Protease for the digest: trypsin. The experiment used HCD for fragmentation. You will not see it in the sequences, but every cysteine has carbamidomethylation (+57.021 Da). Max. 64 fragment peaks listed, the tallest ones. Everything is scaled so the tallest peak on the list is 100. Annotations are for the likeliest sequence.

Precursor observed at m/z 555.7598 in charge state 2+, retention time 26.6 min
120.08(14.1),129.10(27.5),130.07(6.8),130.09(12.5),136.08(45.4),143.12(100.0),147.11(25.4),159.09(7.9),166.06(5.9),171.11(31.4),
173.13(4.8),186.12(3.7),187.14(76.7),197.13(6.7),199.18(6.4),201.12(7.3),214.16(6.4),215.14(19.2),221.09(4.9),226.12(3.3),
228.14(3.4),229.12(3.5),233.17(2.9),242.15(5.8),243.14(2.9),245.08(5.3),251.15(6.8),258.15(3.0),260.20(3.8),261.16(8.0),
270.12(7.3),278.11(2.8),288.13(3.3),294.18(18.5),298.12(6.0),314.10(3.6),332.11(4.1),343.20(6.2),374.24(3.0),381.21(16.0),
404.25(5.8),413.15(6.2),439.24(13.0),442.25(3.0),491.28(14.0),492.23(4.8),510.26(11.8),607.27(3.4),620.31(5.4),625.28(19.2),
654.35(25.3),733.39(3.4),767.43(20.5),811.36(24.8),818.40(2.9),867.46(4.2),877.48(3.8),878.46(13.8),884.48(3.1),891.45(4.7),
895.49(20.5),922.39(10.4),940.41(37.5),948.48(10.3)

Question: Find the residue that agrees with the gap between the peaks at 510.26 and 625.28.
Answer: Delta = 115.02; match: aspartate (D) (residue mass 115.03).

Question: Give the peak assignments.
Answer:
147.11 → y1+
294.18 → y2+
381.21 → y3+
510.26 → y4+
625.28 → y5+
811.36 → y6+
940.41 → y7+
171.11 → b2+
129.10 → y1-H2O+
130.09 → y1-NH3+
607.27 → y5-H2O+
922.39 → y7-H2O+
143.12 → a2+
201.12 → internal VE-CO
229.12 → internal VE
245.08 → internal DE
314.10 → internal DES-H2O
332.11 → internal DES
120.08 → imm. F
159.09 → imm. W

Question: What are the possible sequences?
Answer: AVEWDESFK, confident
Likely also present: TLQIYSGSLK [z=2] - b2+ 215.14, y2+ 260.20, b3+ 343.20, y4+ 404.25, y5+ 491.28, y6+ 654.35, y7+ 767.43, y8+ 895.49